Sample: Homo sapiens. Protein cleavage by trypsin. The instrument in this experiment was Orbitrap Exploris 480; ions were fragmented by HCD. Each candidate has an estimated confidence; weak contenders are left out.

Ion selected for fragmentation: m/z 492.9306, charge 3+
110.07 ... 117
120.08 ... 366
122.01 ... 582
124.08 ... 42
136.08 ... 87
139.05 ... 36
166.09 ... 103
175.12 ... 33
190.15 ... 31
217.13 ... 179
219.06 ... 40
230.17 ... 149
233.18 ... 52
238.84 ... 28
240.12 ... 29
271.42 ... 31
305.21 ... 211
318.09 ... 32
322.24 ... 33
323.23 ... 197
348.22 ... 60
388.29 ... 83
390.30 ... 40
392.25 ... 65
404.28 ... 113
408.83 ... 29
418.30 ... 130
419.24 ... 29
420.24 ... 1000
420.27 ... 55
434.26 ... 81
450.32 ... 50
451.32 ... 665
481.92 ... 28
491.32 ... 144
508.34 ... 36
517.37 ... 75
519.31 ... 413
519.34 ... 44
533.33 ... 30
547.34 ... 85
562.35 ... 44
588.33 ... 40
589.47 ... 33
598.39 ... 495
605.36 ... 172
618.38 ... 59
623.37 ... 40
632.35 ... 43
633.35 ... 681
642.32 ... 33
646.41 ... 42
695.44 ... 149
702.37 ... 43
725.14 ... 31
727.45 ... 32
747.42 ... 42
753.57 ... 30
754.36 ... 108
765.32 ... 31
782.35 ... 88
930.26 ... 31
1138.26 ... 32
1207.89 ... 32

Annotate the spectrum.
y1 451.32, y2 598.39, y3 695.44, y3(2+) 348.22, b1 420.24, b2 519.31, b3 633.35, b4 782.35, b4-NH3 765.32, a1 392.25, a2 491.32, a3 605.36, a4 754.36, immonium F 120.08, cleaved tag 305.21

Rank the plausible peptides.
(+304.21)-DVNC(+45.99)PFK(+304.21) (prob. 0.99)

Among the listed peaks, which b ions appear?
b1, b2, b3 and b4.

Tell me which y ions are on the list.
y1, y2 and y3.